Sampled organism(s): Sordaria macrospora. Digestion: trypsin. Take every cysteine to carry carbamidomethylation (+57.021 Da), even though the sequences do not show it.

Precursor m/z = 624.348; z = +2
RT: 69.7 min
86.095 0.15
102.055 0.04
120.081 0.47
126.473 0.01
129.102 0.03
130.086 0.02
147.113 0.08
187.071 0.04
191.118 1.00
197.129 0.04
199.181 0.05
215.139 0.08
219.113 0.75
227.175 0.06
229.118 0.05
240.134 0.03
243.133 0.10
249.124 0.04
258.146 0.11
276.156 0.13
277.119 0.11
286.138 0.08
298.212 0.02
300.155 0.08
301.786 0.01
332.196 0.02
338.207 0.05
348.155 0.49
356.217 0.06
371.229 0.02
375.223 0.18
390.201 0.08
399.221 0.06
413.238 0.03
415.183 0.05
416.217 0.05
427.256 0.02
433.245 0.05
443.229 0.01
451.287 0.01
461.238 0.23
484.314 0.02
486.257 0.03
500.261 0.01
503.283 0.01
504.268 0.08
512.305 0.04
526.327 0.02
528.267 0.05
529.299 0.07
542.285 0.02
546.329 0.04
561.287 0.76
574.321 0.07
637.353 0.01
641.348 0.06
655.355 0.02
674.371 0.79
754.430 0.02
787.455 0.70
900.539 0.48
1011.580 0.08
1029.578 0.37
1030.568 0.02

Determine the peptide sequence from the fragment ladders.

The precursor appears at m/z 624.348 with charge 2+; its neutral mass is 1246.681 Da.

y-ion ladder, read starting at the C-terminus, from H2O plus a proton (19.018):
y1 147.113: +128.095 = K
y2 276.156: +129.043 = E
y3 375.223: +99.067 = V
y4 504.268: +129.045 = E
y5 561.287: +57.019 = G
y6 674.371: +113.084 = L/I
y7 787.455: +113.084 = L/I
y8 900.539: +113.084 = L/I
y9 1029.578: +129.039 = E
Spacing between the final y ion and MH+: 218.11 = a gap consistent with A + F

b fragments, read from the N-terminus, starting with one proton (1.007):
b2 219.113: +218.106 = a gap consistent with A + F
b3 348.155: +129.042 = E
b4 461.238: +113.083 = L/I
b5 574.321: +113.083 = L/I

Result: [gap 218.106]ELLLGEVEK, incomplete where a mass is shown. I and L are not distinguished.

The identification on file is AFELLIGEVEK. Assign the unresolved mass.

The gap of 218.106 is AF, calculated 218.106.
Peptide mass: 1246.681 Da (calculated).

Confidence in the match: 99%
Assignments: 147.113 y1, 276.156 y2, 375.223 y3, 504.268 y4, 561.287 y5, 674.371 y6, 787.455 y7, 900.539 y8, 1029.578 y9, 219.113 b2, 348.155 b3, 461.238 b4, 574.321 b5, 129.102 y1-H2O, 130.086 y1-NH3, 258.146 y2-H2O, 486.257 y4-H2O, 1011.580 y9-H2O, 443.229 b4-H2O, 191.118 a2, 433.245 a4, 546.329 a5, 187.071 internal GE, 199.181 internal LL-CO, 215.139 internal EL-CO, 227.175 internal LL, 229.118 internal EV, 243.133 internal EL, 249.124 internal FE-CO, 277.119 internal FE, 286.138 internal GEV, 300.155 internal IGE, 338.207 internal ELL-H2O, 356.217 internal ELL, 390.201 internal FEL, 399.221 internal IGEV, 413.238 internal LIGE, 415.183 internal GEVE, 503.283 internal FELL, 86.095 imm L/I, 102.055 imm E, 120.081 imm F